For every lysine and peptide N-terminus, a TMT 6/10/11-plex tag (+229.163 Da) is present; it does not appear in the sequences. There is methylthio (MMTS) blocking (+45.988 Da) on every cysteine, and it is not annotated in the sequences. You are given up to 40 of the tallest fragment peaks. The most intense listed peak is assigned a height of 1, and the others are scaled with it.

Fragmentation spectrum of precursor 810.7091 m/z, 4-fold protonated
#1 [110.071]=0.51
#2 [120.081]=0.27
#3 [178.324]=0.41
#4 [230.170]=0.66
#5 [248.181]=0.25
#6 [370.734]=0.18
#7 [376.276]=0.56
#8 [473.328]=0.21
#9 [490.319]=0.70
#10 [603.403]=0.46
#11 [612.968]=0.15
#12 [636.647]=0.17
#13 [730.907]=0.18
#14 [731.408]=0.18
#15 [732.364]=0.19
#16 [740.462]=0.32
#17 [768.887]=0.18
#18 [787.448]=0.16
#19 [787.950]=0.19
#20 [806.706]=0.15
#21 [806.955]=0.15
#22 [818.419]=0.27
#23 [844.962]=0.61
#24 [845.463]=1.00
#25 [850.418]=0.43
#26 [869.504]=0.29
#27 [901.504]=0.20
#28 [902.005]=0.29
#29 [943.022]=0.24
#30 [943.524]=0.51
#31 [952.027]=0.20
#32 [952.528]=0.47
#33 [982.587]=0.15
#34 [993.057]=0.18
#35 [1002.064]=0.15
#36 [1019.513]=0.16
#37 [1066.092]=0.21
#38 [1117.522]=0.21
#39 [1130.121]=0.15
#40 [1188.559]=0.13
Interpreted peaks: 845.463: b13++ isotope, 490.319: y2, 230.170: cleaved tag, 844.962: b13++, 376.276: y1, 943.524: b15-H2O++ isotope, 110.071: Imm-H, 603.403: y3, 740.462: y4, 869.504: y5, 902.005: b14++ isotope, 120.081: Imm-F, 943.022: b15-H2O++, 901.504: b14++, 952.027: b15++, 787.950: b12++ isotope, 731.408: b11++ isotope, 730.907: b11++, 370.734: y4++, 993.057: b16-NH3++, 787.448: b12++, 982.587: y6
Best candidate: SLIGVRNENTFLDLTVQQIEHLNK, 0.90
Molecular formula: C138[13C]8H241N37[15N]2O43 | Precursor error: -0.2 ppm | Organism: Mus musculus

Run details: Sample source (organism): Mus musculus. Proteins were proteolysed with trypsin. Instrument used: Orbitrap Fusion Lumos.